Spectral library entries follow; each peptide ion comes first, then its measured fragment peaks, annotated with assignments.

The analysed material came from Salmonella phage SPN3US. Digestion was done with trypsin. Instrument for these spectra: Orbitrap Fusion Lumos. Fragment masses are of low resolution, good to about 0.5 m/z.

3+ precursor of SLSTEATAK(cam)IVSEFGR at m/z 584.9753
110.10;40
120.14;100 = F immonium
129.13;87
130.14;34
136.17;39
141.20;39
143.17;44
147.25;45
157.14;33
169.15;58
171.13;73
173.19;999 = a2
174.15;36
175.16;75 = y1
183.15;65
185.18;60
186.17;63
187.22;52
189.13;42
197.18;48
199.23;51
200.19;71
201.16;321 = b2
211.18;35
215.13;37
227.20;50
228.14;44
229.15;47
240.14;55
260.13;48 = a3
270.22;37
284.19;47
286.15;63
288.15;79 = b3
299.27;33
300.19;97
302.21;34
318.16;51
326.13;40
341.23;44
353.19;53
357.19;40
359.24;36
367.28;31
371.17;67 = b4-H2O
373.14;48
379.17;100 = y3
385.21;35
389.13;38 = b4
399.21;36
401.29;32
412.28;33
415.19;41
454.26;54
457.08;31
468.22;35
469.24;31
471.28;32
472.17;92
486.25;60
496.61;72
508.21;56 = y4
512.33;33
514.39;36
525.31;32
532.25;47 = y9(2+)
536.88;36
539.17;34
543.23;40
557.21;37
567.31;67
576.31;105
579.16;45
582.87;142 = y10(2+)
595.22;224 = y5
596.21;48 = y5 isotope
609.51;32
618.36;206 = y11(2+)
645.40;46
673.92;70
682.96;139 = y12(2+)
694.34;264 = y6
695.37;38 = y6 isotope
724.36;32
733.32;90 = y13(2+)
733.95;42
754.45;46
758.66;116
759.47;44
767.96;111 = y14-H2O(2+)
769.40;33
776.96;502 = y14(2+)
807.35;220 = y7
808.30;47 = y7 isotope
859.31;44
871.40;33
942.48;76
992.45;105 = y8
1063.46;83 = y9
1164.52;61 = y10
Match confidence: 90%

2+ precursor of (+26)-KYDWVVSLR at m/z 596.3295
110.20;135
120.12;90
127.23;163 = a1
129.24;48
136.16;124 = Y immonium
155.21;334 = b1
157.17;102 = y1-H2O
173.19;42
175.17;206 = y1
183.27;47
185.24;121
187.15;64
193.19;38
198.28;49
199.22;62
215.20;38
217.20;36
227.25;36
228.20;36
242.25;88
243.24;49
244.17;45
245.14;61
247.23;43
249.28;38
262.21;128
263.16;63
270.17;738 = y2-H2O
271.19;190
272.18;38
273.16;67
288.25;75 = y2
292.23;44
301.27;39
318.25;70 = b2
334.25;41
341.23;353
342.21;160
358.28;38 = y3-NH3
369.23;236
370.21;105
375.24;58 = y3
377.30;78
382.25;52
383.27;41
388.21;37
399.23;220
400.28;99
405.26;57 = a3
411.52;50
412.27;68
415.27;47 = b3-H2O
416.24;46
417.25;37
433.28;102 = b3
461.79;46
465.34;63
474.31;107 = y4
483.25;48
488.28;110
489.27;71
512.33;219
513.31;165
516.32;88
517.31;63
519.26;58
525.31;35
547.87;125
560.39;39
568.29;73
573.40;123 = y5
574.60;73
578.39;108
579.30;62
587.21;95 = precursor-H2O(2+)
587.85;999
617.42;36
658.26;37
673.40;136
674.38;175
675.31;335
676.29;363
718.30;42 = b5
759.42;233 = y6
786.46;56
787.49;142
805.39;56
806.44;43
822.40;303
823.39;716
824.36;48
874.46;341 = y7
921.40;58
922.45;249
1007.46;174
1037.45;436 = y8
1063.50;37
1078.52;82
1093.44;42
1094.54;470
Match confidence: 85%